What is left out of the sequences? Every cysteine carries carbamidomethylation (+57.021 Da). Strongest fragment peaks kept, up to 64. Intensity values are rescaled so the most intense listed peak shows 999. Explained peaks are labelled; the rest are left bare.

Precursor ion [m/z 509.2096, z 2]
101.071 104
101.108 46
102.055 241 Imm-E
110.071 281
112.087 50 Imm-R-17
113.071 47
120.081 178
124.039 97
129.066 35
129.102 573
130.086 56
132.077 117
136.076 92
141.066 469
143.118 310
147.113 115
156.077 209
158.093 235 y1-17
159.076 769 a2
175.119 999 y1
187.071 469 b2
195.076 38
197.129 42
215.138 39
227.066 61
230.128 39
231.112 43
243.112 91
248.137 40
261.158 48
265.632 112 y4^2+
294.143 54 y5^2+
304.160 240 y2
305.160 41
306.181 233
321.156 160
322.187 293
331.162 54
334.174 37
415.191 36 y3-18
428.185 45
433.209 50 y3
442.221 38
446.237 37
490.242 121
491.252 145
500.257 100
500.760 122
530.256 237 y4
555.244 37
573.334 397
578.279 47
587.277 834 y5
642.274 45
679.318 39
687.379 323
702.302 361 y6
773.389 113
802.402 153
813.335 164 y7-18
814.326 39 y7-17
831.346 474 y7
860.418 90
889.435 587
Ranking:
- GEEDGPEER | very strong, 99%
Modified residues: none; Elemental formula: C39H60N12O20; Calculated monoisotopic mass: 1016.4047 Da; Precursor error: -0.0 ppm; Matched intensity: 45%; Backbone bonds with an ion: 7 of 8; Precursor neutral mass: 1016.405 Da; Order not fixed by the main ion series: G1-E2

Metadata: The sample was sourced from Mus musculus. Sample details: material: intestinal crypt protein extract; treatment: circDmbt1 RNA probe pull-down; extract: biotin RNA probe pull-down eluate. Proteins were proteolysed with trypsin. Note that the data were acquired on Q Exactive with HCD fragmentation.